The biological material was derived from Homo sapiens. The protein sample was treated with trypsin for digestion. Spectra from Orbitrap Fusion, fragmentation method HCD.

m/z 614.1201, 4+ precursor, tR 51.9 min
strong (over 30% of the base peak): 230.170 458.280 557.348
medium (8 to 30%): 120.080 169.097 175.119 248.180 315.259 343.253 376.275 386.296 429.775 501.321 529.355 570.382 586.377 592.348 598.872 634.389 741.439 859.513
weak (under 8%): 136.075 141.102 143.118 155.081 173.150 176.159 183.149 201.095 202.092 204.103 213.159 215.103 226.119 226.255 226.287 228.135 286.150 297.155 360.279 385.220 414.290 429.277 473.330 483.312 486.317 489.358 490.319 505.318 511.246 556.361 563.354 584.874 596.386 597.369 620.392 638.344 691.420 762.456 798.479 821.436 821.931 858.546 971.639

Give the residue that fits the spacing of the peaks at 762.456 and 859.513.
Spacing 97.057 -> proline (P), residue mass 97.053.

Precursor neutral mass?
2452.451 Da, found by subtracting 1.00728 from the m/z and multiplying the difference by 4.

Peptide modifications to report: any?
Yes. To report: a TMT 6/10/11-plex tag on the N-terminus, a TMT 6/10/11-plex tag on K1, deamidation on N4 and a TMT 6/10/11-plex tag on K18.

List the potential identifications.
[+229.1629]-K[+229.1629]GVN[+0.9840]LPGAAVDLPAVSEK[+229.1629]
Estimated confidence: 0.95
Close rivals: none close

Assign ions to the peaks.
internal PGA	226.119
cleaved tag	230.170
internal PGAA	297.155
y1	376.275
b4^2	429.775
b5^2	486.317
y2	505.318
b7^2	563.354
y3	592.348
b8^2	598.872
b9^2	634.389
y4	691.420
b11^2	741.439
y5	762.456
b4	858.546
y6	859.513
b5	971.639